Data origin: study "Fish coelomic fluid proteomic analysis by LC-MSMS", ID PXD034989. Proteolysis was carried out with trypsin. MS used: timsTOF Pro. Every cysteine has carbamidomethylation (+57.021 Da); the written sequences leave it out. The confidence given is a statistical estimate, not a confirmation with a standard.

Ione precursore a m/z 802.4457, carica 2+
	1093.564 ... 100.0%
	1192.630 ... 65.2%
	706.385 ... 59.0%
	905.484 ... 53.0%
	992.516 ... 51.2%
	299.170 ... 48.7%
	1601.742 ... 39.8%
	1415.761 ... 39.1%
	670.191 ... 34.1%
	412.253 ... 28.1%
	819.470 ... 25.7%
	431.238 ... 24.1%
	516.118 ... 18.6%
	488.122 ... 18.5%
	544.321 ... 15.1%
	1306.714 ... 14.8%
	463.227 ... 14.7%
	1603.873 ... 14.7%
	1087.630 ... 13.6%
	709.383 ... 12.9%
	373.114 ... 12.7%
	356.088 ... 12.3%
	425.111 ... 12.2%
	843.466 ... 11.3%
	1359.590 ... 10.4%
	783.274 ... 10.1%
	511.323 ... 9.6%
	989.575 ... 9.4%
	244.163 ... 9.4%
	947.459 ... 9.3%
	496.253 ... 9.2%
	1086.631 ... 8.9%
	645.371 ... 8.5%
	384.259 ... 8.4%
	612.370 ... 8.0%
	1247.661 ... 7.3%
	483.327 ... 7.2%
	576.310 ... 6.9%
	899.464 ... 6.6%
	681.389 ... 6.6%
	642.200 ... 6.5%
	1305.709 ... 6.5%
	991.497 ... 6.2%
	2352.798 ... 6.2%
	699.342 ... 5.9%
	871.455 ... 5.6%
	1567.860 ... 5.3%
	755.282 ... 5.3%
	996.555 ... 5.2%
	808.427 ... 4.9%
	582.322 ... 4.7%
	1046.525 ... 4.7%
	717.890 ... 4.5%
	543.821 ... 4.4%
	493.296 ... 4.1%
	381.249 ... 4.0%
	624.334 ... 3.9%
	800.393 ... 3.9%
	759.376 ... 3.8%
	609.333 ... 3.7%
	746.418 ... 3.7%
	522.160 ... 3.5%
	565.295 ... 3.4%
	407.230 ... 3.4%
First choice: GIQIVTSPYTIHFK (prob. 99%)
Mods: none; Formula: C76H118N18O20; Theoretical neutral mass: 1602.8770 Da; Precursor error: -0.1 ppm; Bond coverage: 9 of 13; Precursor neutral mass: 1602.877 Da
Annotated peaks:
| m/z | ion |
|---|---|
| 299.170 | b(3) |
| 384.259 | a(4) |
| 412.253 | b(4) |
| 431.238 | y(3) |
| 483.327 | a(5) |
| 511.323 | b(5) |
| 544.321 | y(4) |
| 612.370 | b(6) |
| 645.371 | y(5) |
| 681.389 | b(7)-H2O |
| 759.376 | internal PYTIHF |
| 808.427 | y(6) |
| 905.484 | y(7) |
| 992.516 | y(8) |
| 1093.564 | y(9) |
| 1192.630 | y(10) |
| 1305.709 | y(11) |
| 1415.761 | y(12)-H2O |
| 1603.873 | precursor |